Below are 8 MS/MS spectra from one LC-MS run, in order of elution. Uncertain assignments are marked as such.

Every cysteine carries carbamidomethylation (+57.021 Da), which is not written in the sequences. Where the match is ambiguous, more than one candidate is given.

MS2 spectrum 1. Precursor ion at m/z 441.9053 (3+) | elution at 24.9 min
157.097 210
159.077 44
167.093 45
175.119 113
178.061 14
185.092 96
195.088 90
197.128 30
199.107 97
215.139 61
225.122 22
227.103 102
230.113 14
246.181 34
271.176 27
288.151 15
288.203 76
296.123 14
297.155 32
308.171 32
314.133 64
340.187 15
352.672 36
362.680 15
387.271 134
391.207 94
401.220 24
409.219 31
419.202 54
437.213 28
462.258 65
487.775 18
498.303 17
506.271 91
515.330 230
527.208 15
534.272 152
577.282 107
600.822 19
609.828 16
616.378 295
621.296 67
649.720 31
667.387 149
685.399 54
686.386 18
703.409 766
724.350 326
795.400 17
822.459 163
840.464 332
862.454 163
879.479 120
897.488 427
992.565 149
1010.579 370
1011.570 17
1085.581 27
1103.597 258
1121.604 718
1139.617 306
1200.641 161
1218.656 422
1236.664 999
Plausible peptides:
1. SPELGHSTQVLR - confident
Mass error: -0.1 ppm
Observed mass: 1322.694 Da
Annotated peaks: {"1236.664": "y11", "703.409": "y6", "1121.604": "y10-H2O", "897.488": "y8", "1218.656": "y11-H2O", "1010.579": "y9", "840.464": "y7", "1139.617": "y10", "616.378": "y5", "515.330": "y4", "157.097": "a2", "822.459": "y7-H2O", "992.565": "y9-H2O", "387.271": "y3", "879.479": "y8-H2O", "175.119": "y1", "227.103": "internal PE", "199.107": "internal PE-CO", "185.092": "b2", "195.088": "internal GH", "288.203": "y2", "621.296": "b6", "314.133": "b3", "685.399": "y6-H2O", "167.093": "internal GH-CO", "308.171": "internal LGH", "437.213": "internal ELGH", "271.176": "y2-NH3", "686.386": "y6-NH3", "498.303": "y4-NH3", "609.828": "y11-H2O++", "340.187": "internal PEL", "296.123": "b3-H2O", "230.113": "internal TQ"}

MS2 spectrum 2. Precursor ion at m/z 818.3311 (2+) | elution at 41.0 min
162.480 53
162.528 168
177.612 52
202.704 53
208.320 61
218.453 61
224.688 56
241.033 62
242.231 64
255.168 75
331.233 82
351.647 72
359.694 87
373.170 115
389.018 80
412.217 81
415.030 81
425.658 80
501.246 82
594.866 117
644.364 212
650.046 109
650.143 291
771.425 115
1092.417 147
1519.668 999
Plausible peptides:
1. DKESS[+79.9663]PTS[+79.9663]PTDLAK - tentative
2. DKES[+79.9663]SPTS[+79.9663]PTDLAK - doubtful
3. DKES[+79.9663]S[+79.9663]PTSPTDLAK - doubtful
4. DKESSPT[+79.9663]S[+79.9663]PTDLAK - doubtful
Observed mass: 1634.648 Da
Annotated peaks under the best match: {"644.364": "y6", "1092.417": "b10-H3PO4", "373.170": "b3", "331.233": "y3"}

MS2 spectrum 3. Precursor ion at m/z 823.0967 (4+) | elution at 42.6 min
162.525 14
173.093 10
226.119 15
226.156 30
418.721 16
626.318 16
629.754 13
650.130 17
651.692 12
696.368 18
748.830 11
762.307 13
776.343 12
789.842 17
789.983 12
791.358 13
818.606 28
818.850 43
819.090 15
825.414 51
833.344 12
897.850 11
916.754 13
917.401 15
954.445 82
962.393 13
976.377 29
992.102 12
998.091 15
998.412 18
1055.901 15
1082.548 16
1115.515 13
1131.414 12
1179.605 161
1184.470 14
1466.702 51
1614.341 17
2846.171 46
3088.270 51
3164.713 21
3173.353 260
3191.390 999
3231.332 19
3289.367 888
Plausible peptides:
1. AEDKSDDASGPEHTT[+79.9663]SDSEAPKEESSFSLR - doubtful
2. AEDKS[+79.9663]DDASGPEHTTSDSEAPKEESSFSLR - doubtful
3. AEDKSDDASGPEHT[+79.9663]TSDSEAPKEESSFSLR - doubtful
4. AEDKSDDAS[+79.9663]GPEHTTSDSEAPKEESSFSLR - doubtful
Observed mass: 3288.358 Da
Annotated peaks under the best match: {"3289.367": "p", "1179.605": "y10", "954.445": "y8", "825.414": "y7", "1466.702": "y13", "2846.171": "y26", "818.850": "p-NH3++++", "976.377": "b10", "818.606": "p-H2O++++", "696.368": "y6", "1082.548": "y9", "1055.901": "b20++", "1184.470": "b12-H2O", "791.358": "y14++", "762.307": "b15-H3PO4++", "992.102": "y27+++", "173.093": "a2"}

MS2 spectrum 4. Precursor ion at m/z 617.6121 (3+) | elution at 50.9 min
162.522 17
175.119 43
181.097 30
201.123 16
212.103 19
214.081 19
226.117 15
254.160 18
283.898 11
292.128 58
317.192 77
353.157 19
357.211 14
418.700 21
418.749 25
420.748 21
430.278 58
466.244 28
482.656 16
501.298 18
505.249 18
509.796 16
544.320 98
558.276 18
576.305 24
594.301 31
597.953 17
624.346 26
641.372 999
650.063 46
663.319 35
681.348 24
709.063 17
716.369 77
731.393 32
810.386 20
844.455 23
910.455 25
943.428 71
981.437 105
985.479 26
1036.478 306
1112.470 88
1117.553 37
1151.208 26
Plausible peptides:
1. SAGHLGASSS[+79.9663]GSMPNLAAR - tentative
2. SAGHLGASSSGS[+79.9663]MPNLAAR - doubtful
3. SAGHLGAS[+79.9663]SSGSMPNLAAR - doubtful
4. SAGHLGASS[+79.9663]SGSMPNLAAR - doubtful
Observed mass: 1849.814 Da
Annotated peaks under the best match: {"641.372": "y6", "981.437": "b12-H3PO4", "544.320": "y5", "1112.470": "b13-H3PO4", "317.192": "y3", "430.278": "y4", "175.119": "y1", "663.319": "b8-H2O", "594.301": "b7", "466.244": "b5", "985.479": "y10-H3PO4", "624.346": "y6-NH3", "353.157": "b4", "212.103": "internal PN", "505.249": "b6-H2O"}

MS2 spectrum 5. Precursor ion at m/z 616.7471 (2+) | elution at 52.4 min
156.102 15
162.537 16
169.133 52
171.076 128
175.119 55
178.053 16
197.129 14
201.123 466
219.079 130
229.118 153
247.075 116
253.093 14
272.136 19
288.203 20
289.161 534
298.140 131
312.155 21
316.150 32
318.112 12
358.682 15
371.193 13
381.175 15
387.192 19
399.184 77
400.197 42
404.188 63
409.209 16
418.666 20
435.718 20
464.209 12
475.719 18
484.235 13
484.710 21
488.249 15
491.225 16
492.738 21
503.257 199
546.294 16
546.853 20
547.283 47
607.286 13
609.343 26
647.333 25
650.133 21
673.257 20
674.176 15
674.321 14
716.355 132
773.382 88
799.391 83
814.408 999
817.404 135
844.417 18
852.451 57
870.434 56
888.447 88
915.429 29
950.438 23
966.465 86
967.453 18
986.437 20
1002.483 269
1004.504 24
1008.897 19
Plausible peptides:
1. DMATS[+79.9663]TEELR - fairly confident
Mass error: +0.4 ppm
Observed mass: 1231.480 Da
Annotated peaks: {"817.404": "y7-H3PO4", "716.355": "y6-H3PO4", "219.079": "a2", "247.075": "b2", "888.447": "y8-H3PO4", "175.119": "y1", "647.333": "y5", "484.710": "y8-H2O++", "288.203": "y2", "546.294": "y4", "409.209": "y7-H3PO4++", "358.682": "y6-H3PO4++", "318.112": "b3"}

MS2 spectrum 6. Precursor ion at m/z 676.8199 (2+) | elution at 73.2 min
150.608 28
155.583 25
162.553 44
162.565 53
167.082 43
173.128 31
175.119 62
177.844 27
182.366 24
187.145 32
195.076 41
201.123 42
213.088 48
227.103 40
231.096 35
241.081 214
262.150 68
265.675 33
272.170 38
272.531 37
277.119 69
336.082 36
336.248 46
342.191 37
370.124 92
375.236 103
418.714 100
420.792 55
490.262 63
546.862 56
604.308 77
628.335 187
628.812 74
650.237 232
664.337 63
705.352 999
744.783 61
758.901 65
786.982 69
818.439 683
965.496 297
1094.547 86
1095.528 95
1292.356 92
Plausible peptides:
1. EEEFLTNDLSR - confident
Mass error: -0.2 ppm
Observed mass: 1351.625 Da
Annotated peaks: {"705.352": "y6", "818.439": "y7", "965.496": "y8", "241.081": "b2-H2O", "375.236": "y3", "370.124": "b3-H2O", "1094.547": "y9", "604.308": "y5", "277.119": "internal EF", "262.150": "y2", "490.262": "y4", "175.119": "y1", "201.123": "internal LS", "231.096": "a2", "173.128": "internal LS-CO"}

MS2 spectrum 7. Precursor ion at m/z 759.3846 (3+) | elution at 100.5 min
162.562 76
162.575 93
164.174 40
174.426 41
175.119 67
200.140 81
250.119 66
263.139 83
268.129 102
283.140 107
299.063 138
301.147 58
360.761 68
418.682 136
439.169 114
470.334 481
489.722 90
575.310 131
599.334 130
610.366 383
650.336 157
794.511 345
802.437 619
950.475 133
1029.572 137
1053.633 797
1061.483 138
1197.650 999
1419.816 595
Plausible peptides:
1. TRT[+79.9663]PASVNATPANINIADLTR - tentative
2. T[+79.9663]RTPASVNATPANINIADLTR - doubtful
3. TRTPAS[+79.9663]VNATPANINIADLTR - doubtful
Observed mass: 2275.132 Da
Annotated peaks under the best match: {"1197.650": "y11", "802.437": "y7", "1061.483": "b10-H2O", "1029.572": "y9", "575.310": "y5", "599.334": "y11++", "439.169": "b3", "283.140": "internal PAN", "489.722": "b9++", "175.119": "y1", "301.147": "internal SVN"}

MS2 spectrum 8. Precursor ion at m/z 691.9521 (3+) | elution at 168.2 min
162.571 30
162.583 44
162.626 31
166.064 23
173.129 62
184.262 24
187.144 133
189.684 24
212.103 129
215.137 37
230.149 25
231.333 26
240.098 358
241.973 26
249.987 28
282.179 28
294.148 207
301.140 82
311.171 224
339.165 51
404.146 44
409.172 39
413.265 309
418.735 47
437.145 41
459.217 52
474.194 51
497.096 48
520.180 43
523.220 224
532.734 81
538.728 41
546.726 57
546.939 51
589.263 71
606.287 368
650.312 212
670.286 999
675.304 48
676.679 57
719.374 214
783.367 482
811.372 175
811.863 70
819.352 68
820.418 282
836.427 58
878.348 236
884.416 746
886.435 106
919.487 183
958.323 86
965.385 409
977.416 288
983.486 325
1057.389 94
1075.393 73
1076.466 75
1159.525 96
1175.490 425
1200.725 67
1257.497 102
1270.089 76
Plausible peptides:
1. ASGVT[+79.9663]VDDS[+79.9663]VVTIFNDM[+15.9949]K - tentative
2. AS[+79.9663]GVT[+79.9663]VDDSVVTIFNDM[+15.9949]K - doubtful
3. AS[+79.9663]GVTVDDS[+79.9663]VVTIFNDM[+15.9949]K - doubtful
Observed mass: 2072.834 Da
Annotated peaks under the best match: {"670.286": "y5", "884.416": "y7", "783.367": "y6", "606.287": "y5-CH4SO", "983.486": "y8", "820.418": "y7-CH4SO", "523.220": "y4", "719.374": "y6-CH4SO", "294.148": "y2", "919.487": "y8-CH4SO", "459.217": "y4-CH4SO", "409.172": "y3", "230.149": "y2-CH4SO"}

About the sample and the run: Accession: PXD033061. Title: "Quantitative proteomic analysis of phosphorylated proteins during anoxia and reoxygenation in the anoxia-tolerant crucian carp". The sample was prepared from Carassius carassius. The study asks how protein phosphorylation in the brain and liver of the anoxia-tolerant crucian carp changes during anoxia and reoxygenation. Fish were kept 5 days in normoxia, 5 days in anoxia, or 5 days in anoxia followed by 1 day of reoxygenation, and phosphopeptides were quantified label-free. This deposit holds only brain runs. Conditions of this sample: material: brain; extract: phosphopeptides (TiO2 enrichment). The peptides result from digestion with trypsin. The instrument used was Q Exactive.